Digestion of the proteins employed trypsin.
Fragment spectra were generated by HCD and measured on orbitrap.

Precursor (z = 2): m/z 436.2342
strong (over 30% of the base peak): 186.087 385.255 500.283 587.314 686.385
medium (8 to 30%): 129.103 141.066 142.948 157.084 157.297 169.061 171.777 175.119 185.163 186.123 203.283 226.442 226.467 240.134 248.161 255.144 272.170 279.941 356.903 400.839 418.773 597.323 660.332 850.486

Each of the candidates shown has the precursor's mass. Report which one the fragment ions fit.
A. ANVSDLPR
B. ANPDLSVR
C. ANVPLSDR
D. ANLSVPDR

Result: A, ANVSDLPR. Matched b and y ions by option: 7 for A, 3 for B, 4 for C and 3 for D.

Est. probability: 99%
Fragment annotation: 175.12 y1, 272.17 y2, 385.26 y3, 500.28 y4, 587.31 y5, 686.39 y6, 186.09 b2, 255.14 y2-NH3, 169.06 b2-NH3